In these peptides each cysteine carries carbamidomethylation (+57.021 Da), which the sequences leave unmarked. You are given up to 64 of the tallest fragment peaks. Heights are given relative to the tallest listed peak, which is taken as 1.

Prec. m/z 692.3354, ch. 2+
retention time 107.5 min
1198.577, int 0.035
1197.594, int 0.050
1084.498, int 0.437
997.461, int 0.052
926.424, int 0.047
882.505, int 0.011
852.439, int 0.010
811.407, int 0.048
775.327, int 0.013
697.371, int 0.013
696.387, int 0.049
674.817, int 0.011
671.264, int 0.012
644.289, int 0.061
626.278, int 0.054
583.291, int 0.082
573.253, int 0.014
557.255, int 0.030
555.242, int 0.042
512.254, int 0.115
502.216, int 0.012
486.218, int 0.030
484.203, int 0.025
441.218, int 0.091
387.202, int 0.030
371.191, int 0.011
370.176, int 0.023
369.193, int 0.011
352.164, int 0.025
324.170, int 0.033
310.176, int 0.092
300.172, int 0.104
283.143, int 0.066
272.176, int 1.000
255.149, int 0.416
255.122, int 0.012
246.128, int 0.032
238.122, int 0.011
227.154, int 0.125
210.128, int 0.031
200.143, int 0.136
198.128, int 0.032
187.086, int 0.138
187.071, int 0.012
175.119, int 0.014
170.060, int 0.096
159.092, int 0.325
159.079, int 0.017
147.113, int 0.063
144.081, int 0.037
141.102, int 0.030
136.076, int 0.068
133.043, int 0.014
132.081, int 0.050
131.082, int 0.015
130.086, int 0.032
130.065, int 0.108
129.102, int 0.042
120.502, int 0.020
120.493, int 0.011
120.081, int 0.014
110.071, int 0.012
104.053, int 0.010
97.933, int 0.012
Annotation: {"a2": 272.18, "y10": 1084.50, "imm W": 159.09, "y4": 512.25, "b2": 300.17, "y2": 310.18, "y3": 441.22, "y5": 583.29, "imm Y": 136.08, "y1": 147.11, "y9": 997.46, "y11": 1197.59, "y6": 696.39, "y7": 811.41, "y8": 926.42, "y1-H2O": 129.10, "y1-NH3": 130.09, "b3": 387.20, "internal-AD": 187.07, "b3-H2O": 369.19, "internal-DLAA": 371.19, "imm M": 104.05}
Candidates:
#1 WISADDLAAMYK, almost certain, 99%
Monoisotopic mass: 1382.6540 Da | Mass error: +1.6 ppm | Explained intensity: 59% | Bond coverage: 11 of 11 | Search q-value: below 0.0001

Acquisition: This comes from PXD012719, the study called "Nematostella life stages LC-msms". The sample analysed here came from Nematostella vectensis. Proteolysis: trypsin. For these measurements the instrument was Q Exactive and fragmentation was done by HCD.